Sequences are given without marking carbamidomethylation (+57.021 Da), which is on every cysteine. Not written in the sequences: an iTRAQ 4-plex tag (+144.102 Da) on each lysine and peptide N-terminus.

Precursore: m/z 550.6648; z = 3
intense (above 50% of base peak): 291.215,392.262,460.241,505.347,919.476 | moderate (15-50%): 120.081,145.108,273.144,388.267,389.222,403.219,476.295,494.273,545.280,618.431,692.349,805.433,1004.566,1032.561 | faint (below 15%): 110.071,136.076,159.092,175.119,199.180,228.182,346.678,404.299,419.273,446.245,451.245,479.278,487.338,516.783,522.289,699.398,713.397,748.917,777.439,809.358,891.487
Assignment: REDFLNLLLTK
Assignment confidence: firm
Formula: C70[13C]6H128N18[15N]2O20 | Share of listed intensity explained: 76% | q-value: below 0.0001 | Observed mass: 1648.973 Da | Order taken from the database: R1-D3
Fragment ions: y1 +K (291.215) | y2 +T (392.262) | y3 +L (505.347) | y4 +L (618.431) | b3 +RED (545.280) | b3++ (273.144) | b4 +F (692.349) | b4++ (346.678) | b5 +L (805.433) | b5++ (403.219) | b6 +N (919.476) | b6++ (460.241) | b7 +L (1032.561) | b7++ (516.783) | y3-H2O (487.338) | a5 (777.439) | a6 (891.487) | a7 (1004.566) | F immonium (120.081) | intact tag (145.108)

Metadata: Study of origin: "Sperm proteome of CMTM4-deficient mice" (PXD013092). Sampled organism(s): Mus musculus. Sample conditions: material: sperm; itraq mix: Cmtm4 knockout and wild type. Protease for the digest: trypsin. Mass spectrometer used: Q Exactive.